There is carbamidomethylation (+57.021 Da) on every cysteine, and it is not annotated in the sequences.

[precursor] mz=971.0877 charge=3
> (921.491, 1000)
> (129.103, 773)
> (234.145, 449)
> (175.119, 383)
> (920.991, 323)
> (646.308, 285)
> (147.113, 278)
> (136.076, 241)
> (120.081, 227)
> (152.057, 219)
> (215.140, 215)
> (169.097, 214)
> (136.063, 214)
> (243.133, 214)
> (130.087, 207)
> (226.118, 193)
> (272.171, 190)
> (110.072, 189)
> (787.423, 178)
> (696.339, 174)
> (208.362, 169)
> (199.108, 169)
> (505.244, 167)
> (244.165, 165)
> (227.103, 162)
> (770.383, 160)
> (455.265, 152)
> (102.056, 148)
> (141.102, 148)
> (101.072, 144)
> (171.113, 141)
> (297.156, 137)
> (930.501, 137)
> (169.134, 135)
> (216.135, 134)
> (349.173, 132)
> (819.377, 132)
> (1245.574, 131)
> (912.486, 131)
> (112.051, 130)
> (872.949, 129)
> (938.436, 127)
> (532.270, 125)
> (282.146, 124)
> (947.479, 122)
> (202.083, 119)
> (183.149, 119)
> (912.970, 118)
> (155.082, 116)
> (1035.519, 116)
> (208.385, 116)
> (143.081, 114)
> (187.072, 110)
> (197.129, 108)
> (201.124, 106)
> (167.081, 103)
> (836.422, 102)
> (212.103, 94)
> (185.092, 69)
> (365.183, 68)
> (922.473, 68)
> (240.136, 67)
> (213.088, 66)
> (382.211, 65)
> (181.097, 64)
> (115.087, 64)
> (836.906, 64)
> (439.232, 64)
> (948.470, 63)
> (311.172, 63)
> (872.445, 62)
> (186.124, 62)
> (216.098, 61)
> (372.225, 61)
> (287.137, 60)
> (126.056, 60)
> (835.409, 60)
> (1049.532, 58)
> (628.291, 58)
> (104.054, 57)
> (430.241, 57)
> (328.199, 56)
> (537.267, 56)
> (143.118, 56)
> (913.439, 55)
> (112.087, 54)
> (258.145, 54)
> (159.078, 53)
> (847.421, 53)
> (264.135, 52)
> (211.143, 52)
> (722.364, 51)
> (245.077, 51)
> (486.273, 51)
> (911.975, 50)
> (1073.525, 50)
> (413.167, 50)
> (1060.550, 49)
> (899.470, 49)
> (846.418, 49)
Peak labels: 102.056 imm E, 112.087 imm R-NH3, 129.103 y1-H2O, 130.087 y1-NH3, 147.113 y1, 215.140 a2, 216.135 y2-H2O, 234.145 y2, 243.133 b2, 349.173 y3, 537.267 y10²⁺, 628.291 y6-H2O, 646.308 y6, 938.436 parent-H3PO4³⁺, 1073.525 y10, 1245.574 y12
Suggested sequence: IEEGKGS[+79.9663]EGVDEGEAVGDVGRDPEADSK, highly likely
PTMs: phosphorylation on S7 | Theoretical neutral mass: 2910.2404 Da | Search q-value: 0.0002 | From protein: N-acetyltransferase complex ARD1 subunit (NCU08944, V5IM13) | Residues: 182-209 | Species: Neurospora crassa | Order taken from the database: I1-E2, E3-V16, G17-D18, V19-D22, P23-A25

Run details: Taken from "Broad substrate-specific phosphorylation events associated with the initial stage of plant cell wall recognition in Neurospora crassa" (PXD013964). The origin of the sample is Neurospora crassa. The sample: strain: FGSC 2489; genotype: wild type; medium: Vogel's salts, pre-grown on 2% sucrose; treatment: cellobiose; dose: 0.5%; time: 2 minute; extract: IMAC phosphopeptide enrichment. Cleavage enzyme: trypsin. Which instrument? Q Exactive.